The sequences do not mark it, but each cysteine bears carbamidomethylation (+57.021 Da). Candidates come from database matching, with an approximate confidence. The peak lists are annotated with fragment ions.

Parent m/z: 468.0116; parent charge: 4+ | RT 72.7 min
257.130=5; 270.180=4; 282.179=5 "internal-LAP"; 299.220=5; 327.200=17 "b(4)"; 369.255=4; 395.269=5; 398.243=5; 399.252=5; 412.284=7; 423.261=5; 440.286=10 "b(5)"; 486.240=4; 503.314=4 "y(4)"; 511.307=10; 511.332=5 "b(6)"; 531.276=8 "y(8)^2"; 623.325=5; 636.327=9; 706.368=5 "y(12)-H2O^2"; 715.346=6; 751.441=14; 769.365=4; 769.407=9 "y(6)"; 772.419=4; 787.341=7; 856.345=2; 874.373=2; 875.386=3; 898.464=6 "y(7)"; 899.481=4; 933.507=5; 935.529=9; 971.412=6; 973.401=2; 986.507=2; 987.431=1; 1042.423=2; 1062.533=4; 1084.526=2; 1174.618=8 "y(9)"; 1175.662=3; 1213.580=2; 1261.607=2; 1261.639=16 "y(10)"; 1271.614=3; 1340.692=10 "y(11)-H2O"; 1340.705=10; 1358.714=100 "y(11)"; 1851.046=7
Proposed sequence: LAAALAPSIYEHEDIKK
Reliability: high, 99%
Not ruled out: none
Mods: none | Elemental formula: C85H137N21O26 | Mass error: +6.9 ppm | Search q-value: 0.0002 | Neutral mass: 1868.017 Da | Order not shown by the fragments: L1-A4, H12-E13, D14-K17

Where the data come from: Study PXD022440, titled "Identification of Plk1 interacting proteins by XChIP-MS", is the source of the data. Sample: Xenopus laevis. The sample: material: chromatin immunoprecipitate from sperm nuclei replicated in egg extract; extract: formaldehyde cross-linked chromatin immunoprecipitation, in-gel tryptic digest. Protein cleavage by trypsin. Mass spectrometer: TripleTOF 4600.